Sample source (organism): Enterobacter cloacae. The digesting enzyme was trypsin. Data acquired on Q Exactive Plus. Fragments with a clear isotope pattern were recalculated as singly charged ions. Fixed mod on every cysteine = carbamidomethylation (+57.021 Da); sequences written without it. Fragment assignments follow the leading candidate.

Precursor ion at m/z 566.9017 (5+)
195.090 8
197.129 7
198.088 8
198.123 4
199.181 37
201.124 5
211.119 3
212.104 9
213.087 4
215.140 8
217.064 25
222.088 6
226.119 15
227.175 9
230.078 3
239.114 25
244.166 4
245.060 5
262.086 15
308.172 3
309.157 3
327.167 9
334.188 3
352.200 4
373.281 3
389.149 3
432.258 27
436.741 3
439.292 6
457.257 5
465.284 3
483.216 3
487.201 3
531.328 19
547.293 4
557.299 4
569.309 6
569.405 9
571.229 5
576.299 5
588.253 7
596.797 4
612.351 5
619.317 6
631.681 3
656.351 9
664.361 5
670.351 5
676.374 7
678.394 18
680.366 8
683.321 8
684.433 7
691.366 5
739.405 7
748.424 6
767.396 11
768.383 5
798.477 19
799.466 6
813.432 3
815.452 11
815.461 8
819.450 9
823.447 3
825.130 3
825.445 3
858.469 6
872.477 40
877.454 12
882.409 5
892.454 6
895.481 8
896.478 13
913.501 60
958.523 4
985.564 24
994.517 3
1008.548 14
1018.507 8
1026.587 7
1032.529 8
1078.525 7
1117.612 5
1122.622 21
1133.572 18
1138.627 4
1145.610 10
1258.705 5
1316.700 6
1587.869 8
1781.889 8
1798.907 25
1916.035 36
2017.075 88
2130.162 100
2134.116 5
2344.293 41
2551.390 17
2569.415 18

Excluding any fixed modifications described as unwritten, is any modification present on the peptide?
Modified: yes (oxidation on M1).

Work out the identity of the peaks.
195.090 = internal-GH, 197.129 = internal-TI-H2O, 198.088 = b2-CH4SO, 198.123 = internal-PQ-CO, 199.181 = internal-IL-CO, 201.124 = internal-SL, 212.104 = internal-NP, 215.140 = internal-TI, 226.119 = internal-PQ, 227.175 = internal-IL, 245.060 = b2-NH3, 262.086 = b2, 308.172 = internal-HLG, 309.157 = internal-PQT-H2O, 327.167 = internal-PQT, 432.258 = y4, 436.741 = y8 2+, 487.201 = b4, 531.328 = y5, 571.229 = b5-NH3, 588.253 = b5, 678.394 = y6, 683.321 = b6-H2O, 748.424 = y21 3+, 767.396 = b21 3+, 815.452 = y7, 872.477 = y8, 958.523 = y18 2+, 985.564 = y9, 1122.622 = y10, 1587.869 = y15, 1916.035 = y18, 2017.075 = y19, 2130.162 = y20, 2344.293 = y22, 2551.390 = y24-H2O, 2569.415 = y24

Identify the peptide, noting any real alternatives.
  M(+15.99)NPQTILTGDRPTGPLHLGHFVGSLR: very strong

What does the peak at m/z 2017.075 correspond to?
The signal at m/z 2017.075 is annotated y19: the last 19 residues (TGDRPTGPLHLGHFVGSLR), charge 1+.

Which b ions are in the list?
b2, b4, b5 and b21.

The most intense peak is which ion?
The peak at m/z 2130.162 belongs to y20, i.e. the last 20 residues (LTGDRPTGPLHLGHFVGSLR), charge 1+.